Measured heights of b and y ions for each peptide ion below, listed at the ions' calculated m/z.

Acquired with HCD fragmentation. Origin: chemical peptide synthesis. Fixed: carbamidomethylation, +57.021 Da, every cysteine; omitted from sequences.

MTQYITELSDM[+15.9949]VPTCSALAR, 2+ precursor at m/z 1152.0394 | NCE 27
175.119 12 y1
246.156 9 y2
359.240 6 y3
361.154 18 b3
517.309 9 y5
524.217 30 b4
637.301 14 b5
738.349 6 b6
867.392 10 b7
875.440 100 y8
974.509 13 y9
980.476 7 b8
1121.544 9 y10
1236.571 15 y11
1323.603 40 y12
1436.687 16 y13
1565.730 7 y14
1666.777 15 y15

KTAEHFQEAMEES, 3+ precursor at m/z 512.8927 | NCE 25
106.050 39 y1
235.092 8 y2
364.135 2 y3
430.230 1 b4
486.233 6 b8²⁺
521.751 54 b9²⁺
567.289 3 b5
587.271 48 b10²⁺
651.793 100 b11²⁺
714.357 2 b6
716.314 59 b12²⁺
842.416 2 b7
971.458 2 b8
1042.495 5 b9
1173.536 2 b10

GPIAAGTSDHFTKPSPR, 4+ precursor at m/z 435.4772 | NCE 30
155.081 79 b2
175.119 7 y1
228.632 17 y4²⁺
229.138 4 y6³⁺
268.166 12 b3
272.172 6 y2
323.847 2 y8³⁺
339.203 5 b4
359.204 8 y3
410.240 1 b5
416.737 7 y7²⁺
424.883 5 y11³⁺
443.890 13 y12³⁺
456.257 65 y4
467.569 9 y13³⁺
485.267 33 y8²⁺
491.248 5 y14³⁺
542.780 10 y9²⁺
584.352 10 y5
586.296 32 y10²⁺
636.820 22 y11²⁺
665.331 100 y12²⁺
685.399 19 y6
700.849 66 y13²⁺
736.368 34 y14²⁺
832.468 15 y7
969.526 5 y8
1171.585 1 y10

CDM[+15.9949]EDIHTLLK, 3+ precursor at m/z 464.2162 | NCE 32
147.113 100 y1
187.144 10 y3²⁺
260.197 44 y2
276.065 36 b2
306.197 61 y5²⁺
362.739 52 y6²⁺
373.281 19 y3
420.253 17 y7²⁺
423.100 22 b3
459.160 22 b7²⁺
474.329 60 y4
484.774 16 y8²⁺
509.684 28 b8²⁺
552.143 9 b4
558.292 11 y9²⁺
566.226 3 b9²⁺
611.388 41 y5
615.805 8 y10²⁺
667.170 27 b5
724.472 11 y6
780.254 4 b6
839.499 17 y7
968.541 11 y8
1018.360 2 b8

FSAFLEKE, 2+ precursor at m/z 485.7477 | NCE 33
148.060 13 y1
235.108 51 b2
276.155 100 y2
306.145 46 b3
333.179 5 y5²⁺
405.198 53 y3
412.213 2 y7²⁺
453.213 4 b4
518.282 56 y4
665.350 52 y5
736.388 78 y6
823.420 85 y7

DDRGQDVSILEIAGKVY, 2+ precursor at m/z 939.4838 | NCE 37
182.081 6 y1
231.061 2 b2
281.150 13 y2
387.162 11 b3
409.245 14 y3
437.188 10 b8²⁺
444.184 5 b4
466.266 14 y4
493.731 12 b9²⁺
537.303 8 y5
550.273 13 b10²⁺
572.242 13 b5
614.794 8 b11²⁺
650.387 3 y6
671.336 3 b12²⁺
687.269 67 b6
786.338 22 b7
799.413 3 b15²⁺
848.947 40 b16²⁺
873.370 38 b8
986.454 71 b9
1099.538 31 b10
1228.580 100 b11
1341.664 15 b12
1412.702 14 b13
1469.723 11 b14

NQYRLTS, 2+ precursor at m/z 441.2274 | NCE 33
106.050 26 y1
207.098 12 y2
243.109 13 b2
281.640 2 b4²⁺
320.177 8 y5²⁺
476.283 25 y4
562.273 10 b4
639.346 100 y5
675.357 4 b5
767.405 11 y6

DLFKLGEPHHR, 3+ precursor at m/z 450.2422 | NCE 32
175.119 91 y1
225.122 29 y3²⁺
229.118 33 b2
273.648 84 y4²⁺
312.178 51 y2
366.680 25 y6²⁺
376.187 7 b3
423.222 52 y7²⁺
449.237 46 y3
487.270 53 y8²⁺
546.290 100 y4
560.804 30 y9²⁺
617.366 13 b5
674.387 6 b6
732.354 70 y6
803.430 11 b7
845.438 87 y7

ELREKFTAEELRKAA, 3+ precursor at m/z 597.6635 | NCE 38
145.097 15 y3²⁺
161.092 27 y2
243.134 6 b2
289.187 10 y3
344.211 8 y6²⁺
399.235 15 b3
402.224 24 b6²⁺
444.251 10 y8²⁺
452.748 12 b7²⁺
494.775 10 y9²⁺
528.278 16 b4
558.372 43 y5
568.309 8 y10²⁺
656.373 60 b5
687.415 61 y6
751.902 8 b12²⁺
803.441 16 b6
815.949 13 b13²⁺
816.457 100 y7
851.468 8 b14²⁺
887.495 79 y8
975.526 7 b8
988.542 31 y9

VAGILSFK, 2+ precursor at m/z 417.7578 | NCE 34
147.113 36 y1
171.113 66 b2
228.134 19 b3
294.181 64 y2
341.218 1 b4
381.213 100 y3
494.297 60 y4
607.381 9 y5
664.403 96 y6
735.440 89 y7

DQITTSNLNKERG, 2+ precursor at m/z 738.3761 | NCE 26
232.140 6 y2
244.093 100 b2
357.177 24 b3
361.183 8 y3
458.225 13 b4
459.244 2 y8²⁺
489.278 5 y4
509.767 6 y9²⁺
559.272 1 b5
560.291 33 y10²⁺
603.321 12 y5
616.833 44 y11²⁺
646.304 1 b6
680.863 30 y12²⁺
700.860 9 b12²⁺
716.405 10 y6
760.347 1 b7
830.448 11 y7
873.431 2 b8
917.480 25 y8
1018.528 31 y9
1119.575 53 y10
1232.659 15 y11
1244.612 2 b11